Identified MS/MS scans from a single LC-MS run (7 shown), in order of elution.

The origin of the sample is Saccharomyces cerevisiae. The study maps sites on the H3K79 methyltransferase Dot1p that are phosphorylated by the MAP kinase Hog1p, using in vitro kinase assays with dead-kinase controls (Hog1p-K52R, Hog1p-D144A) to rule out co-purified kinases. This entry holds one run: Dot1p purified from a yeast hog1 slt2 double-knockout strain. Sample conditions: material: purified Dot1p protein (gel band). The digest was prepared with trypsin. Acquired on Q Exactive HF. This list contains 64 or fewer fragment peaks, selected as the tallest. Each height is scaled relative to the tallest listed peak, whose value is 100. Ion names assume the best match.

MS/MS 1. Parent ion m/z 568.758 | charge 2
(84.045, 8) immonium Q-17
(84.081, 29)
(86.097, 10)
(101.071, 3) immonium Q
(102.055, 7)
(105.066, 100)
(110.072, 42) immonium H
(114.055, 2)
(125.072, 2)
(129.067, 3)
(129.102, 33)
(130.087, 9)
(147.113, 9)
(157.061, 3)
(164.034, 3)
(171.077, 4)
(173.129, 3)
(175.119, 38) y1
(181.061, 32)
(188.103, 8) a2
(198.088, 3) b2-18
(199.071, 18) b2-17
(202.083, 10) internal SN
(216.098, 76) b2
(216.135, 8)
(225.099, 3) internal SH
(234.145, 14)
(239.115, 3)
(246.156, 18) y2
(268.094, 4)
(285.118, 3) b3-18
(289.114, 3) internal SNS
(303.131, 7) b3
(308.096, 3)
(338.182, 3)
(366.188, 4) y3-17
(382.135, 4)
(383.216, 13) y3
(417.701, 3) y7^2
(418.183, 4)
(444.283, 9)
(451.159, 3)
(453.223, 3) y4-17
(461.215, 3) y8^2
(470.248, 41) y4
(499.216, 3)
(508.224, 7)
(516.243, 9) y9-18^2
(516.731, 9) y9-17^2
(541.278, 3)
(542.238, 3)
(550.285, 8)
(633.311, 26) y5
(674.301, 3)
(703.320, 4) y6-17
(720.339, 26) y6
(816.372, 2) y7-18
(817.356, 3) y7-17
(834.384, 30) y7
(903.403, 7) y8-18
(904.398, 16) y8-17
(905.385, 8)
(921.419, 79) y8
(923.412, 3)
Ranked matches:
#1 SQSNSYSHAR 0.99

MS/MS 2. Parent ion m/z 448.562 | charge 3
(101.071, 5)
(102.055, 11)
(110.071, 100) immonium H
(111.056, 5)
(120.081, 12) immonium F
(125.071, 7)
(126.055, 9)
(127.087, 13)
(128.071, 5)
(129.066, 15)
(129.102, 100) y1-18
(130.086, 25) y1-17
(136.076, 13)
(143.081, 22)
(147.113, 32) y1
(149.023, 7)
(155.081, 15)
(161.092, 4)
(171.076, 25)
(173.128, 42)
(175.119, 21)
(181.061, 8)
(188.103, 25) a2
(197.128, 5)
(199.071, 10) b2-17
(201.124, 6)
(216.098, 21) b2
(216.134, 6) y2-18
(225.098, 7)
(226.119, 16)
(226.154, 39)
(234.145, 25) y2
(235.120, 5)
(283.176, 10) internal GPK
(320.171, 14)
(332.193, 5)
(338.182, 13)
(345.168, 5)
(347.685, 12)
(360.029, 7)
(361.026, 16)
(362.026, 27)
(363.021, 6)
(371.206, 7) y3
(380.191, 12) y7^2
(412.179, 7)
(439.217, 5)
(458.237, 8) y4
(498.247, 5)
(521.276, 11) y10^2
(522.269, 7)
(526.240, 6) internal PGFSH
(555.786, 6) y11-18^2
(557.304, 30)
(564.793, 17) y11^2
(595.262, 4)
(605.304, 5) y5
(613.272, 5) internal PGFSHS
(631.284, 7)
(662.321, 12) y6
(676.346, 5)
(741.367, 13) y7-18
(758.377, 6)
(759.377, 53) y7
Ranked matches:
#1 NTSGPKPGFSHSK 0.99

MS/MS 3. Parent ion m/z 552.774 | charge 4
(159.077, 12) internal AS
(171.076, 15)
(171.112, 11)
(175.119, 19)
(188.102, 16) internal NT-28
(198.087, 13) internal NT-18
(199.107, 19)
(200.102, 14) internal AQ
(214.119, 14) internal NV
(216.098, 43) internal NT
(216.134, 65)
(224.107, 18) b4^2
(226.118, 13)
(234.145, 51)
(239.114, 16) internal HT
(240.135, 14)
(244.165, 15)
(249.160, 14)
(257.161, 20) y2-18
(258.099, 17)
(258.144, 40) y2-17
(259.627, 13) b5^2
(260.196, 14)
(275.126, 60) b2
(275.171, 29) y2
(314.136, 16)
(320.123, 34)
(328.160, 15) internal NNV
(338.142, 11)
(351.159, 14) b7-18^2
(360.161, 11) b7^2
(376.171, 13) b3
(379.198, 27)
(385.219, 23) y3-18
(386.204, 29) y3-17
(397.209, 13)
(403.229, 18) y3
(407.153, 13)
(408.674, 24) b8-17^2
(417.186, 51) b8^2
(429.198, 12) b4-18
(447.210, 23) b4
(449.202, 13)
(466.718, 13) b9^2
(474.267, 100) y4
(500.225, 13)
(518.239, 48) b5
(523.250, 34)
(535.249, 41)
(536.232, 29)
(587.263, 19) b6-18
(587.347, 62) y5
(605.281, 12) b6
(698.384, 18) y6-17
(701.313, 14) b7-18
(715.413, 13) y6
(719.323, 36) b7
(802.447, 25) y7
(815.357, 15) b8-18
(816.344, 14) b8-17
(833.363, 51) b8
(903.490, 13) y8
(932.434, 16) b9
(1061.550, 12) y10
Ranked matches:
#1 HHTAASNNVNTGTTSQIAQQK 0.99

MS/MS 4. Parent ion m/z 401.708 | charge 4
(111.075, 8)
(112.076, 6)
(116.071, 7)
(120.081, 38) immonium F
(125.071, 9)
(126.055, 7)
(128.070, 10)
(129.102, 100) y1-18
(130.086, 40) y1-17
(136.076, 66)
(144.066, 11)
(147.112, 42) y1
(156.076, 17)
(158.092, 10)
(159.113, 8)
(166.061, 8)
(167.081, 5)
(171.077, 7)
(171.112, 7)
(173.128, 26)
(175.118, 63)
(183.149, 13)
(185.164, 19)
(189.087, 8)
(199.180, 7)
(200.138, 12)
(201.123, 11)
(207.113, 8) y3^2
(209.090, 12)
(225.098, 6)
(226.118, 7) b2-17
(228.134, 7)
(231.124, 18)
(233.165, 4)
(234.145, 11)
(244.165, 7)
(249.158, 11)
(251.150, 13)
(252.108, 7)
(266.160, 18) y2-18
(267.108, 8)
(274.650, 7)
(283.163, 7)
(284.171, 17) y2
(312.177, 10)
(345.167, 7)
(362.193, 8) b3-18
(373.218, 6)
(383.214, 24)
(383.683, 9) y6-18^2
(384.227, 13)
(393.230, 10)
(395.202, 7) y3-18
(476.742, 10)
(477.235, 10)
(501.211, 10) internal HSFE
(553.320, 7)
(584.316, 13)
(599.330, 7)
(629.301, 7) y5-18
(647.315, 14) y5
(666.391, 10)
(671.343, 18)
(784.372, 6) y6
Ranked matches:
#1 NKHNVNLHSFEHK 0.90

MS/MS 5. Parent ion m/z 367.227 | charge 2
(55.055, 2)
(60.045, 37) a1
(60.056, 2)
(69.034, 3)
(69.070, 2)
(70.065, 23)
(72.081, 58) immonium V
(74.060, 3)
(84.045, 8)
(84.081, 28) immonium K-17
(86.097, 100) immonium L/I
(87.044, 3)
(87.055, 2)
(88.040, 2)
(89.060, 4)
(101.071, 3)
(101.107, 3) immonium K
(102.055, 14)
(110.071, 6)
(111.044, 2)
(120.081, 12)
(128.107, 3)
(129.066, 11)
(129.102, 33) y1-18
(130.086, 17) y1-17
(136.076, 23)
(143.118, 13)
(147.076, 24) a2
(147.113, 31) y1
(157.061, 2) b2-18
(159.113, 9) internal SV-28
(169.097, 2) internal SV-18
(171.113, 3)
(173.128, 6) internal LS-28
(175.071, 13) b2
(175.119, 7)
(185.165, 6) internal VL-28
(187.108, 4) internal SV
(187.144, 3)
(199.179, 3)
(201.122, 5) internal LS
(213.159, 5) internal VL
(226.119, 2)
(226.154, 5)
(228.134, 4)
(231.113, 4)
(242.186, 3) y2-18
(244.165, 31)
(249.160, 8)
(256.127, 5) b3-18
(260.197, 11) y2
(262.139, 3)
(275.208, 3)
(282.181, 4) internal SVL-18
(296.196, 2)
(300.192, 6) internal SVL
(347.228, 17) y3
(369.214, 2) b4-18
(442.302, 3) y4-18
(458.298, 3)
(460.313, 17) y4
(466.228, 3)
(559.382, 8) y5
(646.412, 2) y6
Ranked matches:
#1 SSVLSLK 0.99

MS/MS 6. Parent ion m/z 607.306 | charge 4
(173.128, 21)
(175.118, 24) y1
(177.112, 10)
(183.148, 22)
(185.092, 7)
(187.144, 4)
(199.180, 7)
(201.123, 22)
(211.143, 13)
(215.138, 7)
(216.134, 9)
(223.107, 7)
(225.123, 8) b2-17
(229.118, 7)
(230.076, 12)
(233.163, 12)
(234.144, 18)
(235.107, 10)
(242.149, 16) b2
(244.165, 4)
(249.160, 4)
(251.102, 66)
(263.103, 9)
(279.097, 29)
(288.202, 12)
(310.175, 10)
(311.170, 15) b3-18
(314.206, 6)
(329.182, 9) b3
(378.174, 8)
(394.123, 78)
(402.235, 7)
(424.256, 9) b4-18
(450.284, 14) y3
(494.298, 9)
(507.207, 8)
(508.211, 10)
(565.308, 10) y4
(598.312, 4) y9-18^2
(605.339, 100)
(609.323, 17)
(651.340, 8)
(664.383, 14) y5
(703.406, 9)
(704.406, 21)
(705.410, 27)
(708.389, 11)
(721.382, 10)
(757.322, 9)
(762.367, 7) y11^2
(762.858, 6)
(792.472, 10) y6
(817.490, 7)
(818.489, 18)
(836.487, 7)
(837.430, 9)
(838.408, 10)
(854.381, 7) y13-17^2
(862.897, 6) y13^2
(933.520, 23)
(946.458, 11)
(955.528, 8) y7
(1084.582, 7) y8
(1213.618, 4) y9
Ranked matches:
#1 LQSILFSNYM[Oxidation]EEYKVDFKR 0.99
Probable co-eluting peptide: DYDLVPIYGR [z=2] - b2 279.097, b3 394.123, b4 507.207, y5 605.339, y6 704.406, y7 817.490

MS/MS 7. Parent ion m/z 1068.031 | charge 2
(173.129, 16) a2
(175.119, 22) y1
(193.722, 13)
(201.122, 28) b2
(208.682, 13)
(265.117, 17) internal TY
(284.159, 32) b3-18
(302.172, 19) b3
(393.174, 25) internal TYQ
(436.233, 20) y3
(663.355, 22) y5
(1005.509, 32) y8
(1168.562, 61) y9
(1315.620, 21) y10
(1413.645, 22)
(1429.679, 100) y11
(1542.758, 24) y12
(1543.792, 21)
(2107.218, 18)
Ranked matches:
#1 SLTYQINFYNVENIFNR 0.99